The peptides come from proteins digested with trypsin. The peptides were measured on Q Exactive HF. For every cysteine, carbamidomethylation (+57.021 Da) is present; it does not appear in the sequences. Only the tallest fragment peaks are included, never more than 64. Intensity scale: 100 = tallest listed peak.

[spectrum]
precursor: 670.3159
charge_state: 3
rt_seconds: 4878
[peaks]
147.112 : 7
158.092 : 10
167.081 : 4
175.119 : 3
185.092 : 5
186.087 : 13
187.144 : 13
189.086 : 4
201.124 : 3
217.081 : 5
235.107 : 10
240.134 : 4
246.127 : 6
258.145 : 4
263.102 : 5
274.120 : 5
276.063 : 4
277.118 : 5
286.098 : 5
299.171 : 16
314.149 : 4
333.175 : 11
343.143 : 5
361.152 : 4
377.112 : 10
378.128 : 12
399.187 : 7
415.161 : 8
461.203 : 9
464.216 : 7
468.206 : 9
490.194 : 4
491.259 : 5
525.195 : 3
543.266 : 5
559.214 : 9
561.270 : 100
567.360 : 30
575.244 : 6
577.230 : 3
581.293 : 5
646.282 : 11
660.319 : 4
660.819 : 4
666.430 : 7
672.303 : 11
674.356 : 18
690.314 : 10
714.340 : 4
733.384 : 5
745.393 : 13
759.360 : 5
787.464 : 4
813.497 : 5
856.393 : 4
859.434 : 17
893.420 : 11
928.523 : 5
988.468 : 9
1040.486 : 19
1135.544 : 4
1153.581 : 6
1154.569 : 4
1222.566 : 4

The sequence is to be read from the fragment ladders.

Precursor neutral mass is 2007.926 Da (m/z 670.3159, charge state 3+).

From the C-terminus, the y series, with water plus one proton (19.018) as its origin:
y1 147.112: +128.094 = K
y? 333.175: +186.063 = a gap, perhaps W, or A + D, or E + G
y? 464.216: +131.041 = M
y? 561.270: +97.054 = P
y? 674.356: +113.086 = L/I
y? 745.393: +71.037 = A
y? 859.434: +114.041 = N
y? 988.468: +129.034 = E
y? 1135.544: +147.076 = F
y? 1222.566: +87.022 = S
End of the y ladder to MH+: 786.37 = an unresolved gap

Here is the b series, read from the N-terminus and starting from a proton (1.007):
b2 217.081: +216.074 = a gap, perhaps D + T, or E + S
b3 377.112: +160.031 = C(+57.02)
b4 490.194: +113.082 = L/I
b5 577.230: +87.036 = S
b6 690.314: +113.084 = L/I

b 690.314 plus y 1222.566 differs from the neutral mass plus two protons by 97.06 = P

So far the sequence reads <gap 216.074>CLSLPSFENALPM<gap 186.063>K, with masses in place of the unread parts. L is written for L/I.

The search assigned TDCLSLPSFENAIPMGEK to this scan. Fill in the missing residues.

TD accounts for the 216.074 gap (calc. 216.075).
GE accounts for the 186.063 gap (calc. 186.064).
The peptide's calculated mass is 2007.928 Da.

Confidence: almost certain, 99%
Explained peaks: 561.270 [y5+]; 674.356 [y6+]; 859.434 [y8+]; 299.171 [int NAI]; 186.087 [int NA]; 745.393 [y7+]; 672.303 [b6-H2O+]; 333.175 [y3+]; 646.282 [int PSFENA]; 377.112 [b3+]; 158.092 [int NA-CO]; 690.314 [b6+]; 235.107 [int SF]; 461.203 [int PSFE]; 988.468 [y9+]; 559.214 [b5-H2O+]; 415.161 [int PMGE]; 464.216 [y4+]; 147.112 [y1+]; 575.244 [int PSFEN]; 246.127 [int CL-CO]; 274.120 [int CL]; 217.081 [b2+]; 543.266 [y5-H2O+]; 277.118 [int FE]; 343.143 [int CLS-H2O]; 185.092 [int PS]; 1222.566 [y11+]; 1135.544 [y10+]; 490.194 [b4+]; 660.819 [y12++ M+1]; 167.081 [int PS-H2O]; 258.145 [y2-H2O+]; 361.152 [int CLS]; 660.319 [y12++]; 276.063 [int DC]; 189.086 [a2+]; 856.393 [b8-H2O+]; 201.124 [int LS]; 577.230 [b5+]